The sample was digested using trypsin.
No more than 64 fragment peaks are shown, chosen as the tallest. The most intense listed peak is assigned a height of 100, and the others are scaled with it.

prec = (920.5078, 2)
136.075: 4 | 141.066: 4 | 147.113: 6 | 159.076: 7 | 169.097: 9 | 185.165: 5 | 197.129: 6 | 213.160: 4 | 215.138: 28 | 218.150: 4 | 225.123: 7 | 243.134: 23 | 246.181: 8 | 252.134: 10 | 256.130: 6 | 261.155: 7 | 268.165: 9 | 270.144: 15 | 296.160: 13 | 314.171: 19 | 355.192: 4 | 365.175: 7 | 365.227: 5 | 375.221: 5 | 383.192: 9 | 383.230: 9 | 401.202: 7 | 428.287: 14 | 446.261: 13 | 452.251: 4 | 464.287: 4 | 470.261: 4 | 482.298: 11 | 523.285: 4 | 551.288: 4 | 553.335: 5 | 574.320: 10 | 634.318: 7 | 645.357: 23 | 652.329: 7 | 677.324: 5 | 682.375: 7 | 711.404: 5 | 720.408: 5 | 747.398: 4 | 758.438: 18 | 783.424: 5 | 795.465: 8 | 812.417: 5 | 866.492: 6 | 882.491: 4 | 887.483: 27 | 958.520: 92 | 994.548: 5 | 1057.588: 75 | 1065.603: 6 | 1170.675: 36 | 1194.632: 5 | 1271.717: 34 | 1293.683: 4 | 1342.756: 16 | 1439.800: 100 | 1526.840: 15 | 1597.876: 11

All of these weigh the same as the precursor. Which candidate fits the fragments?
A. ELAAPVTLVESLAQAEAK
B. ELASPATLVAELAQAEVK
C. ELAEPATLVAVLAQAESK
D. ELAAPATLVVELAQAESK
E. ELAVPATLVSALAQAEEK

Option B. Match counts for b and y ions: 9 for A, 22 for B, 5 for C, 6 for D and 8 for E.

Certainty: 0.99
Explained peaks:
m/z 1439.800: y14
m/z 958.520: y9
m/z 1057.588: y10
m/z 1170.675: y11
m/z 1271.717: y12
m/z 215.138: a2
m/z 887.483: y8
m/z 243.134: b2
m/z 645.357: y6
m/z 314.171: b3
m/z 758.438: y7
m/z 1342.756: y13
m/z 270.144: PAT internal
m/z 1526.840: y15
m/z 296.160: b3-H2O
m/z 446.261: y4
m/z 482.298: PATLV internal
m/z 1597.876: y16
m/z 252.134: PAT-H2O internal
m/z 574.320: y5
m/z 169.097: PA internal
m/z 383.230: PATL internal
m/z 383.192: b4-H2O
m/z 246.181: y2
m/z 159.076: AS internal
m/z 652.329: b7-H2O
m/z 225.123: b2-H2O
m/z 401.202: b4
m/z 256.130: ASP internal
m/z 147.113: y1
m/z 720.408: y14^2
m/z 553.335: PATLVA internal
m/z 375.221: y3
m/z 185.165: LV-CO internal
m/z 711.404: y14-H2O^2
m/z 783.424: b8
m/z 551.288: b6-H2O
m/z 213.160: LV internal
m/z 882.491: b9
m/z 141.066: AS-H2O internal